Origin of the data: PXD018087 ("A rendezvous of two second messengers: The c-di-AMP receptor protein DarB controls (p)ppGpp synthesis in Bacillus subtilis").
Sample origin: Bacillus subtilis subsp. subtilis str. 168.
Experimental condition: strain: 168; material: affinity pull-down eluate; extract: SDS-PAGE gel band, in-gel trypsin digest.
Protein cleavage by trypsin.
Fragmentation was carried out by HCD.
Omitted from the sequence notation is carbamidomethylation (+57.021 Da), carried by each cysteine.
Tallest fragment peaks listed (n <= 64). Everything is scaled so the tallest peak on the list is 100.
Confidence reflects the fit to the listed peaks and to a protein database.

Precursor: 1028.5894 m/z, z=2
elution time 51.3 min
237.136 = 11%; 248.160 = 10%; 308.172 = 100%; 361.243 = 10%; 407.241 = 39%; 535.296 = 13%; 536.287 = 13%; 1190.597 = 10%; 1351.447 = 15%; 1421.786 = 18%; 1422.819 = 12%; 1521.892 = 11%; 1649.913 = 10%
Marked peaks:
* 248.160 = y(2)
* 361.243 = y(3)
* 1421.786 = y(13)
* 308.172 = b(3)
* 407.241 = b(4)
* 535.296 = b(5)
* 237.136 = int. HV
Proposed peptide: VAHVQVGNNLEHALLVLTK isolated at M+1
Confidence in the match: 25%
Competing matches: VAHVQVGN[Deamidated]NLEHALLVLTK (25%); VAHVQVGNN[Deamidated]LEHALLVLTK (20%); VAHVQ[Deamidated]VGNNLEHALLVLTK (10%); another sequence or form (20%)
Source protein: Cyclic di-AMP receptor B (darB, O31698) | Organism: Bacillus subtilis | Neutral mass: 2055.164 Da (M+1 peak)